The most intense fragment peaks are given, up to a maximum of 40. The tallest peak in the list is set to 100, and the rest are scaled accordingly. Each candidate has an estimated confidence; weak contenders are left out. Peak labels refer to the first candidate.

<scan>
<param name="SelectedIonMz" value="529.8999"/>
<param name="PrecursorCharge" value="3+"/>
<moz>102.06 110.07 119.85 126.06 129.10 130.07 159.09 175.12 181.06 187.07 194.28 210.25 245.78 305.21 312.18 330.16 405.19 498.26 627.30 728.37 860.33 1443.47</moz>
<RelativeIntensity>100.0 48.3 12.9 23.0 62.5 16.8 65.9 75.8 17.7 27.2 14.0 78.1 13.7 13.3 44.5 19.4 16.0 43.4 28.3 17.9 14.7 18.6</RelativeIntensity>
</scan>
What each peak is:
| m/z | ion |
|---|---|
| 175.12 | y1 +R |
| 312.18 | y2 +H |
| 498.26 | y3 +W |
| 627.30 | y4 +E |
| 181.06 | b2-H2O |
| 187.07 | int GE |
| 102.06 | Imm-E |
| 110.07 | Imm-H |
| 159.09 | Imm-W |
Call: [Gln->pyro-Glu]-QSGEM[Oxidation]KEATEWHR (very likely)
PTMs: cyclisation to pyroglutamate on the N-terminus and oxidation on M5
Matched intensity: 58%
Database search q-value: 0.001
Protein match: Single-stranded DNA-binding protein (ssb, P59927)
Precursor neutral mass: 1586.678 Da
Order taken from the database: Q1-T9

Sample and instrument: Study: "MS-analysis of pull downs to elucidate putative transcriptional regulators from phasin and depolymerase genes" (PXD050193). Biological source: Cupriavidus necator H16. The sample: strain: Re2058/pCB113 (derived from H16); material: promoter pull-down eluate from crude protein extract; medium: mineral salts medium with canola oil and urea; treatment: promoter DNA pull-down. Proteolytic enzyme: trypsin. Instrument: Q Exactive HF. Fragment peaks have been charge-reduced to 1+ wherever their charge could be determined.